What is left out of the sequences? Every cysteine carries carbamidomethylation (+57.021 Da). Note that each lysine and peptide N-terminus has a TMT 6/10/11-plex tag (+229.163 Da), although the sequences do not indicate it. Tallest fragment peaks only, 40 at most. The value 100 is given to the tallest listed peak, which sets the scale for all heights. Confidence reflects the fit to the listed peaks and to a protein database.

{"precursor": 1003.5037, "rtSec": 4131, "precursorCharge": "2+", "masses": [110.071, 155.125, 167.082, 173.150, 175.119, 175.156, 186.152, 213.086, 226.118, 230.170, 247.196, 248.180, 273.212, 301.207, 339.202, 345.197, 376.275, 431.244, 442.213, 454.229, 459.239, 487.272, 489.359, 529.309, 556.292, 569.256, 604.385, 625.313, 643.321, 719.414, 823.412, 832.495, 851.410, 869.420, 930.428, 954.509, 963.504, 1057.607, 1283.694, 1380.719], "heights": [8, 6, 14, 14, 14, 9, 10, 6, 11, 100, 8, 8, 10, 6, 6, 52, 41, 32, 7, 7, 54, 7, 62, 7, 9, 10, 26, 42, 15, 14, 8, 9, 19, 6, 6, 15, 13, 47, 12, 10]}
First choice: DNPS(+79.97)PEPQLDDIK (strong)
Chemical formula: C78[13C]8H139N18[15N]2O32P
Precursor mass error: +5.9 ppm
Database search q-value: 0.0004
Organism: Homo sapiens
Observed mass: 2004.993 Da
Order not fixed by the main ion series: P5-E6, P7-Q8
Peaks accounted for:
226.118	int PQ
230.170	cleaved tag
339.202	int PQL
345.197	b1
376.275	y1
431.244	a2
442.213	b2-NH3
454.229	int PQLD
459.239	b2
489.359	y2
529.309	y7(2+)
556.292	b3
569.256	int PQLDD
604.385	y3
625.313	b4-H3PO4
719.414	y4
832.495	y5
851.410	b6-H3PO4
954.509	p-H3PO4(2+)
1057.607	y7
1283.694	y9

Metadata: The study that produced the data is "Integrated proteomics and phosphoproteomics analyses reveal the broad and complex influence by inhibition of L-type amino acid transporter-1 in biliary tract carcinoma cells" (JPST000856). Derived from Homo sapiens. The sample: strain: HuCCT1; material: biliary tract cancer cells; extract: IMAC phosphopeptide enrichment. Enzymatic digestion was performed using trypsin. Tandem mass spectra were obtained on Q Exactive.